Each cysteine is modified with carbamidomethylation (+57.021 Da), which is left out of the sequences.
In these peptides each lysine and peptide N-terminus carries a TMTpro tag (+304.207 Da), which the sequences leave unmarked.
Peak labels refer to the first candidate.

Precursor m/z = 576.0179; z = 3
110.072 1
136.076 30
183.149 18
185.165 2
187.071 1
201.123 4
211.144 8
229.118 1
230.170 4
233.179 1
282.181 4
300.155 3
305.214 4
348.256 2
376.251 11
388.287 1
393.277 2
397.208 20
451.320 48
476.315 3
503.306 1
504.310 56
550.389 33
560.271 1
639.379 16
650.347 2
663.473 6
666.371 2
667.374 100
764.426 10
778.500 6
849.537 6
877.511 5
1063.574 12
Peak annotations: 451.320 -> y1, 550.389 -> y2, 663.473 -> y3, 778.500 -> y4, 849.537 -> y5, 376.251 -> b1, 504.310 -> b2, 667.374 -> b3, 764.426 -> b4, 877.511 -> b5, 1063.574 -> b7, 650.347 -> b3-NH3, 348.256 -> a1, 476.315 -> a2, 639.379 -> a3, 183.149 -> internal PI-CO, 187.071 -> internal AD, 201.123 -> internal DL-CO, 211.144 -> internal PI, 229.118 -> internal DL, 282.181 -> internal PIA, 300.155 -> internal IAD, 397.208 -> internal PIAD, 136.076 -> Y immonium, 305.214 -> cleaved tag
Rank 1: AQYPIADLVK (99%)
PTMs: only the fixed ones; Elemental formula: C68[13C]14H134N14[15N]4O21; Share of listed intensity explained: 96%; Cleavages seen: 9 of 9; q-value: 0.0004; Organism: Homo sapiens; Neutral mass: 1725.032 Da; Order not fixed by the main ion series: none

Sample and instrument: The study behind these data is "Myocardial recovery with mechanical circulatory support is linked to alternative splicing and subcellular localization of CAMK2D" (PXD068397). The sample derives from Homo sapiens. Cleaved with trypsin. MS/MS acquired on Q Exactive HF-X. Fragment m/z values are singly charged equivalents where a charge could be assigned, and as recorded otherwise.